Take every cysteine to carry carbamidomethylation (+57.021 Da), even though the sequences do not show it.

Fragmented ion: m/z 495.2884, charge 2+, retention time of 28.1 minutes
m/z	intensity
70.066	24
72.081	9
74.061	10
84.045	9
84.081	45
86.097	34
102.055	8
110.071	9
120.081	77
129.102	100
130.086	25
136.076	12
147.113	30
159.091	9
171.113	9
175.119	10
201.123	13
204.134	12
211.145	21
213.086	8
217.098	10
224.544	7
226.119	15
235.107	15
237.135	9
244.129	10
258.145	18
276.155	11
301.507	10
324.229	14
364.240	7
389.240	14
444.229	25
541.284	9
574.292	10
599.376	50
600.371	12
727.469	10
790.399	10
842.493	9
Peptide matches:
1. FDKPLIEK 0.99
Mods: none | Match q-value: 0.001 | From protein: Substrate-binding domain-containing protein (OGH68_29060, A0ABY6IDM4) | Taxon: Streptomyces peucetius | Observed mass: 988.562 Da | Order not shown by the fragments: P4-L5
What each peak is:
70.07,imm. P
84.05,imm. E-18
84.08,imm. K-17
86.10,imm. L/I
102.06,imm. E
120.08,imm. F
129.10,y1-18
130.09,y1-17
147.11,y1
211.15,int(PL)
235.11,a2
244.13,int(DK)
258.15,y2-18
276.16,y2
324.23,int(PLI)
364.24,y6^2
389.24,y3
599.38,y5
727.47,y6
842.49,y7

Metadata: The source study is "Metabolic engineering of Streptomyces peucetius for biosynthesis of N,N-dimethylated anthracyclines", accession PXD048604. Sample source (organism): Streptomyces peucetius subsp. caesius. For digestion, trypsin was used. MS2 spectra: HCD, acquired on Q Exactive HF.